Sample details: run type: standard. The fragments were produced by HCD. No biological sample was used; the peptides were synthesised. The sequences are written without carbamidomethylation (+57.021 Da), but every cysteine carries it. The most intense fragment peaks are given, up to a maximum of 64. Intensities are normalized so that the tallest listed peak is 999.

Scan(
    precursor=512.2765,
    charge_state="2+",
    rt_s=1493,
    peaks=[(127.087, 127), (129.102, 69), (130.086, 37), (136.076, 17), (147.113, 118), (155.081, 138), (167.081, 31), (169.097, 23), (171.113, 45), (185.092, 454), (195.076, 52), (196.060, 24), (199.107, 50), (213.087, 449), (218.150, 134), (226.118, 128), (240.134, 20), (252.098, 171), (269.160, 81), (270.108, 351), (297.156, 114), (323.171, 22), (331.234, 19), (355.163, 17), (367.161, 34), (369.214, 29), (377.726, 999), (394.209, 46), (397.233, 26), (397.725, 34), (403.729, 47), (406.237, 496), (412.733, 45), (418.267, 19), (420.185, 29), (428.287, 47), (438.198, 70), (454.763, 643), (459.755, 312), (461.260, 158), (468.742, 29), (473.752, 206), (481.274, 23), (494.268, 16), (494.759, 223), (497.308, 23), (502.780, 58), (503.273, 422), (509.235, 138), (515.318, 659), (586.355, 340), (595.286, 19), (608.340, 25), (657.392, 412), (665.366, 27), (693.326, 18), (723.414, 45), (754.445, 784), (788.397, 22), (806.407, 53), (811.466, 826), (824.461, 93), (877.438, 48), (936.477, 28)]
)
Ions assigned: [(127.087, "int PG-CO"), (129.102, "y1-H2O"), (130.086, "y1-NH3"), (147.113, "y1"), (155.081, "int PG"), (169.097, "int PA"), (185.092, "a2"), (195.076, "b2-H2O"), (213.087, "b2"), (218.150, "y2"), (226.118, "int GPA"), (240.134, "int PAA"), (252.098, "b3-H2O"), (270.108, "b3"), (297.156, "int GPAA"), (323.171, "int PGPA"), (331.234, "y3"), (367.161, "b4"), (369.214, "y8-NH3^2"), (377.726, "y8^2"), (394.209, "int PGPAA"), (397.233, "y9-H2O^2"), (397.725, "y9-NH3^2"), (406.237, "y9^2"), (418.267, "y4"), (420.185, "b5-H2O"), (438.198, "b5"), (454.763, "y10^2"), (497.308, "y5-H2O"), (503.273, "prec-H2O^2"), (509.235, "b6"), (515.318, "y5"), (586.355, "y6"), (657.392, "y7"), (693.326, "b8"), (754.445, "y8"), (788.397, "b9-H2O"), (806.407, "b9"), (811.466, "y9"), (877.438, "b10")]
Putative peptide: DPGPAAPSLAK
ID confidence: near certain, 99%
Calculated mass: 1022.5397 Da; Error: -1.2 ppm; Cleavages seen: 10 of 10; Precursor neutral mass: 1022.538 Da